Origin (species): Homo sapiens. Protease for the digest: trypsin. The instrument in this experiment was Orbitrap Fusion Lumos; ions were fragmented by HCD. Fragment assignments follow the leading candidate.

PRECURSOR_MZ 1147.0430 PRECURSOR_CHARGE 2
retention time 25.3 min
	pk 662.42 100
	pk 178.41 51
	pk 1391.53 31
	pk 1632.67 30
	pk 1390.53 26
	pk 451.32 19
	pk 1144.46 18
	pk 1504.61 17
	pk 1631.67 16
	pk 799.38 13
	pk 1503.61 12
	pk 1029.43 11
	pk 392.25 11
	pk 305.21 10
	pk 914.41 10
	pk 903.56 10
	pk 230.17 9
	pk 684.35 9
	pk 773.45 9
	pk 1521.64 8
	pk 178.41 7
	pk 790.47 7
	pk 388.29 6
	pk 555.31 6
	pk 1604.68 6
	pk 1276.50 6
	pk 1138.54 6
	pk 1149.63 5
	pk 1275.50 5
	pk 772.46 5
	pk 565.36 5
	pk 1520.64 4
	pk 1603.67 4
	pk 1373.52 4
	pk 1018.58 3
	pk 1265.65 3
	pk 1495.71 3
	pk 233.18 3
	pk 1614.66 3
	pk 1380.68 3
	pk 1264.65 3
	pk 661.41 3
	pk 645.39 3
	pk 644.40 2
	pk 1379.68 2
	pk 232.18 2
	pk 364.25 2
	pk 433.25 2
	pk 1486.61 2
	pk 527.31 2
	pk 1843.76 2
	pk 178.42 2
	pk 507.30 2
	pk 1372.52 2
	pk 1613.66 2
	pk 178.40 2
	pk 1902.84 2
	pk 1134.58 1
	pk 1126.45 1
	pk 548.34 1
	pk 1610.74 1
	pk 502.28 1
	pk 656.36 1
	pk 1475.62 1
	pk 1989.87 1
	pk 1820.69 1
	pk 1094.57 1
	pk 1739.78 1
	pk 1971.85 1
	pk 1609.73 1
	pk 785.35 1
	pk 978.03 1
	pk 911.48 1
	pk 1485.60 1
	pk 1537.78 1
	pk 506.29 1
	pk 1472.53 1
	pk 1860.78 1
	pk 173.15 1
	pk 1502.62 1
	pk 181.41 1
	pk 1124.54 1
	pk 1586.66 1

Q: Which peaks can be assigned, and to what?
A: 451.32 y1, 565.36 y2, 662.42 y3, 790.47 y4, 903.56 y5, 1018.58 y6, 1149.63 y7, 1264.65 y8, 1379.68 y9, 1609.73 y11, 392.25 b1, 555.31 b2, 684.35 b3, 799.38 b4, 914.41 b5, 1029.43 b6, 1144.46 b7, 1275.50 b8, 1390.53 b9, 1503.61 b10, 1631.67 b11, 548.34 y2-NH3, 644.40 y3-H2O, 645.39 y3-NH3, 772.46 y4-H2O, 773.45 y4-NH3, 1126.45 b7-H2O, 1372.52 b9-H2O, 1485.60 b10-H2O, 1613.66 b11-H2O, 364.25 a1, 527.31 a2, 656.36 a3, 1475.62 a10, 1603.67 a11, 1138.54 parent-NH3(2+), 305.21 intact tag, 1265.65 y8+i, 1276.50 b8+i, 1380.68 y9+i, 1391.53 b9+i, 1486.61 b10-H2O+i, 1504.61 b10+i, 1604.68 a11+i, 1610.74 y11+i, 1614.66 b11-H2O+i, 1632.67 b11+i

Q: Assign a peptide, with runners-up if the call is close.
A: (+304.21)-SYEDDDDMDLQPNK(+304.21) (very high)

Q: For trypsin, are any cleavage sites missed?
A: Zero.

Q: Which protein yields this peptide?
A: Mini-chromosome maintenance complex-binding protein (MCMBP, Q9BTE3), residues 167 to 180.